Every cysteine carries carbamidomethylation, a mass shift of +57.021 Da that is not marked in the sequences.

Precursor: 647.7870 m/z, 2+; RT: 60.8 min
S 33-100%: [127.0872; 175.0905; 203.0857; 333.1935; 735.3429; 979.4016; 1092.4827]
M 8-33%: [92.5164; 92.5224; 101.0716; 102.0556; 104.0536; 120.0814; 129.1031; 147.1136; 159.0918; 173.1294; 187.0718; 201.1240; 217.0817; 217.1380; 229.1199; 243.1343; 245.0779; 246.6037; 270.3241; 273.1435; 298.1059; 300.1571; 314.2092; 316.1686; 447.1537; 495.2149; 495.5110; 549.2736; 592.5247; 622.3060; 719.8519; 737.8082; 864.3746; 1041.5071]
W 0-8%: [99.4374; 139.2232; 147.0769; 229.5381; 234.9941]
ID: AMIDEGETDWK - very strong, 99%
Elemental formula: C55H83N13O21S | Calculated mass: 1293.5547 Da | Precursor mass error: +3.7 ppm | Bond coverage: 7 of 10 | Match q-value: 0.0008 | Termini: one end was not made by the enzyme | Stretches of unproven order: A1-M2, G6-E7, T8-D9
Assignments: 102.0556 imm E, 104.0536 imm M, 129.1031 y1-18, 147.1136 y1, 159.0918 imm W, 175.0905 a2, 187.0718 internal EG, 201.1240 internal ID-28, 203.0857 b2, 217.0817 internal TD, 229.1199 internal ID, 245.0779 internal DE, 316.1686 b3, 333.1935 y2, 549.2736 y4, 735.3429 y6, 864.3746 y7, 979.4016 y8, 1092.4827 y9

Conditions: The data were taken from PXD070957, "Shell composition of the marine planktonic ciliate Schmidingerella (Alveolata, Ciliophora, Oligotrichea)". Conditions of this sample: organism: Schmidingerella; strain: SPMC 176; material: shells; medium: artificial seawater with f/2 medium, fed Heterocapsa triquetra and Isochrysis galbana; extract: proteinase K then trypsin digest. Proteins were digested with trypsin. Spectra were recorded on Q Exactive using HCD fragmentation.